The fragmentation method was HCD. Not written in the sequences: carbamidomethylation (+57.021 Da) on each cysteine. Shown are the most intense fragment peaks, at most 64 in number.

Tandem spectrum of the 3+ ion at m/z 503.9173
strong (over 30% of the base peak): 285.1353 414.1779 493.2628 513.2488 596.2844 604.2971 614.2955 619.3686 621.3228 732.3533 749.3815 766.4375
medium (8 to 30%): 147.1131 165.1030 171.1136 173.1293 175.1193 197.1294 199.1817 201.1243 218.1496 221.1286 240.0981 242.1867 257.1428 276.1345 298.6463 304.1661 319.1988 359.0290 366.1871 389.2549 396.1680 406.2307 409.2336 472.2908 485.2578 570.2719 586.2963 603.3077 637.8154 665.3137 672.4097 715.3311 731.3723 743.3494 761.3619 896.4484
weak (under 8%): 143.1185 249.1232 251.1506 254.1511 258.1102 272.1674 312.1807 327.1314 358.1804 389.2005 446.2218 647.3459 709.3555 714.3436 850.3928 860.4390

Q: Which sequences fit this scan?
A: HFEVTFQQSSTAK
Posterior probability: 99%

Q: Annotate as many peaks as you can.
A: 147.1131 [y1] | 201.1243 [y2-NH3] | 218.1496 [y2] | 221.1286 [int TF-CO] | 249.1232 [int TF] | 257.1428 [a2] | 276.1345 [int FQ] | 285.1353 [b2] | 298.6463 [b5-H2O++] | 319.1988 [y3] | 366.1871 [y7-H2O++] | 389.2005 [y4-NH3] | 396.1680 [b3-H2O] | 406.2307 [y4] | 414.1779 [b3] | 493.2628 [y5] | 513.2488 [b4] | 586.2963 [a5] | 603.3077 [y6-H2O] | 604.2971 [y6-NH3] | 614.2955 [b5] | 621.3228 [y6] | 731.3723 [y7-H2O] | 732.3533 [y7-NH3] | 743.3494 [b6-H2O] | 749.3815 [y7] | 761.3619 [b6] | 896.4484 [y8]

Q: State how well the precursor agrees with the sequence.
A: The deviation from the calculated m/z of 503.9159 is +2.7 ppm.

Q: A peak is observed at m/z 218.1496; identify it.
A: What appears at m/z 218.1496 is y2, namely the last 2 residues (AK), charge 1+.

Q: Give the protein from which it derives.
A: Tumor protein p73 (TP73, O15350), residues 126 to 138.

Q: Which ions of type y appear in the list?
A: y1, y2, y3, y4, y5, y6, y7 and y8.